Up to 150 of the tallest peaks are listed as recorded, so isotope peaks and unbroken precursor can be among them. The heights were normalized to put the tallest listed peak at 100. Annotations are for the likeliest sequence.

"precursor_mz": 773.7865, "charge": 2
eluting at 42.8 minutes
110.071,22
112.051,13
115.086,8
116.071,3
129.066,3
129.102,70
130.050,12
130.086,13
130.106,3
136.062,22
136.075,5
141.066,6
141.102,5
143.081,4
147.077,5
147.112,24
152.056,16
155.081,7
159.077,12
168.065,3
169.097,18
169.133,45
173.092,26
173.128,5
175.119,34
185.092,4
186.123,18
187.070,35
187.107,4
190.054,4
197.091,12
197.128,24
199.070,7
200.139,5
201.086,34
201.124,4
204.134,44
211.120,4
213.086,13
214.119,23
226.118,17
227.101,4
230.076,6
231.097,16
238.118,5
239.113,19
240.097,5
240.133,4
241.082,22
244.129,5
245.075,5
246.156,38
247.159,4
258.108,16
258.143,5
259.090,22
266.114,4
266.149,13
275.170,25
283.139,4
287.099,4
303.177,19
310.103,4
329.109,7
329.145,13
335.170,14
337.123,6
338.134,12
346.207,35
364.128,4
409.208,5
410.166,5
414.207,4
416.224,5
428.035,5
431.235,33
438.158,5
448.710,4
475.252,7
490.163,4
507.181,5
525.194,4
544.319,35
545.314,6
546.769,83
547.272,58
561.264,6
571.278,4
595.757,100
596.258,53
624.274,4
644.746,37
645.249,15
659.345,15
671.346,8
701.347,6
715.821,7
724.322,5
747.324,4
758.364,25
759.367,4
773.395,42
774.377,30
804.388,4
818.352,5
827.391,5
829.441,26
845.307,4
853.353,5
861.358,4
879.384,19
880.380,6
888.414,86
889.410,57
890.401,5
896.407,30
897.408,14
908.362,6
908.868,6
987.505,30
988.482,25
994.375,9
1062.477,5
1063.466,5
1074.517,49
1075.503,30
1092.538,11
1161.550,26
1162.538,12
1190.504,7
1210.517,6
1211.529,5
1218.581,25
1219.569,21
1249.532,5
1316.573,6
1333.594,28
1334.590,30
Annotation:
  147.11 y1
  204.13 y2
  275.17 y3
  346.21 y4
  475.25 y5
  701.35 y7
  758.36 y8
  644.75 y12^2+
  259.09 b2
  129.10 y1-18
  130.09 y1-17
  186.12 y2-18
  187.11 y2-17
  258.14 y3-17
  827.39 y9-98
  994.38 y10-98
  1190.50 y12-98
  595.76 y12-98^2+
  241.08 b2-18
  338.13 b3-18
  845.31 b8-98
  231.10 a2
  329.15 int(EAAG)
  364.13 int(PVS(+79.97))
  130.11 y1-18 isotope
  596.26 y12-98^2+ isotope
  645.25 y12^2+ isotope
  759.37 y8 isotope
Hits:
1) EEPVS(+79.97)S(+79.97)GPEEAAGK	0.99
Modifications: phosphorylation on S5 and phosphorylation on S6
Chemical formula: C57H93N15O31P2
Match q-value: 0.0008
Protein match: Nucleolar protein 56 (NOP56, F6R553)
Residues: 565-578
Observed mass: 1545.558 Da

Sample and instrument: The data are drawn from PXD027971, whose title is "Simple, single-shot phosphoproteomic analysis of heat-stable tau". Species in the dataset: Macaca mulatta and Rattus norvegicus. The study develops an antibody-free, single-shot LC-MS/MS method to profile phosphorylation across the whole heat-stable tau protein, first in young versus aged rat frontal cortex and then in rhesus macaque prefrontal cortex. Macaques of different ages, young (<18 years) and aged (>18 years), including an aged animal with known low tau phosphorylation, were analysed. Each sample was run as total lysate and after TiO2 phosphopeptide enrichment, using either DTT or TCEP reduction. Conditions of this sample: material: dorsolateral prefrontal cortex; time: 7 years of age; age group: young; extract: heat-stable fraction, TiO2 phosphopeptide enrichment. Protein digestion was performed with trypsin. The instrument in this experiment was Q Exactive.